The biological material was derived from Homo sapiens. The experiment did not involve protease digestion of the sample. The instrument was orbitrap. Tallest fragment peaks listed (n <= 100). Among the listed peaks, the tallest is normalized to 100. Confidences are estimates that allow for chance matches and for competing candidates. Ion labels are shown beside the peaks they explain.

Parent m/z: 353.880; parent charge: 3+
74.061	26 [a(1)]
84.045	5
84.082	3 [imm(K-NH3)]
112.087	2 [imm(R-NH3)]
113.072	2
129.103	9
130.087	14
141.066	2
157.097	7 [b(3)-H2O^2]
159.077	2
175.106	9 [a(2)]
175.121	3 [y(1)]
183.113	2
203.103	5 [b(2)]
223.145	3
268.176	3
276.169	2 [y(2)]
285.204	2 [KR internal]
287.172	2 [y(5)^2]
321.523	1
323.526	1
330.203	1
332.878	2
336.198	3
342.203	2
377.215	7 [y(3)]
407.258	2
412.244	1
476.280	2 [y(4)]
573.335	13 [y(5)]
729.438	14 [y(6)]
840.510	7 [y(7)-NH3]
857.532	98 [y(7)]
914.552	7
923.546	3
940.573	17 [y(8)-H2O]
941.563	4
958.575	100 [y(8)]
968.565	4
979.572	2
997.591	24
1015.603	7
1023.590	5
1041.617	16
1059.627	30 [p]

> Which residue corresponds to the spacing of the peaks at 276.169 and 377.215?
A gap of 101.046 fits threonine (T), residue mass 101.048.

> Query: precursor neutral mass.
Neutral mass: 1058.618 Da; formula: (m/z − 1.00728) × 3.

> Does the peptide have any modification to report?
Negative.

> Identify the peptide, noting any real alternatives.
TTKRPVTTR
Confidence: 0.99

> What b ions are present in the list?
b2.

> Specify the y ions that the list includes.
y1, y2, y3, y4, y5, y6, y7 and y8.